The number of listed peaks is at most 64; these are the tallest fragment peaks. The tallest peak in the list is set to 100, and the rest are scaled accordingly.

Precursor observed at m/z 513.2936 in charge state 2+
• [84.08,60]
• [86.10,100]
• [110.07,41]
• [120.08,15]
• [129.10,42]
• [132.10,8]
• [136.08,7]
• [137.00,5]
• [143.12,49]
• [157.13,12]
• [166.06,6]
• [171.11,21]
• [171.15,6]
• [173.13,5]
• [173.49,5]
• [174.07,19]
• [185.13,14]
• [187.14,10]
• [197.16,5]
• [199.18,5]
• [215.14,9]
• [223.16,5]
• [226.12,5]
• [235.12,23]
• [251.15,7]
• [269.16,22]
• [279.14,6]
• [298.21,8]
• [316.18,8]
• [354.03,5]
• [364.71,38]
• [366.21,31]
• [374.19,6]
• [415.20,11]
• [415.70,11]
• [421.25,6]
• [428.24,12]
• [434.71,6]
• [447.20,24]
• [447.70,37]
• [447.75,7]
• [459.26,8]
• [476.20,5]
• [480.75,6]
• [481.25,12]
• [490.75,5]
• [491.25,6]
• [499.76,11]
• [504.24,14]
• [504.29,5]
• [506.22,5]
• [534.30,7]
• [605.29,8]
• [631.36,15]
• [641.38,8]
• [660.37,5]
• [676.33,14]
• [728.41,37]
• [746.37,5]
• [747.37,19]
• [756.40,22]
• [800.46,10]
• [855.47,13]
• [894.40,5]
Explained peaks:
y1 +L	132.10
y2 +H	269.16
y3 +P	366.21
y5 +KF	641.38
y6 +D	756.40
y7 +V	855.47
y7++	428.24
b2 +GL	171.11
b6	660.37
b8++ +PH	447.75
y2-H2O	251.15
a2	143.12
parent-H2O++	504.29
Imm-K-NH3	84.08
Imm-L/I	86.10
Imm-H	110.07
Imm-F	120.08
Proposed sequence: GLVDKFPHL, probability 0.99
Modified residues: none; Molecular formula: C49H76N12O12; Mass error: +2.0 ppm; Backbone bonds with an ion: 6 of 8; Measured neutral mass: 1024.573 Da

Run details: Taxonomy: Homo sapiens. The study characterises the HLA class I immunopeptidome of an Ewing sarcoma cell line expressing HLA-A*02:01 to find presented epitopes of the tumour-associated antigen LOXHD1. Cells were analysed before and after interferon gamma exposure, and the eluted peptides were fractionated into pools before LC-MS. Conditions of this sample: run type: fraction series; strain: SK-N-MC expressing HLA-A*02:01; material: cells; health: Ewing sarcoma; treatment: interferon gamma; dose: 100 IU/mL; time: 24 h; extract: HLA class I peptides (bb7.2 immunoprecipitation); fraction: 4. The peptides were analyzed without enzymatic digestion. Spectra were recorded on Orbitrap Fusion using HCD fragmentation.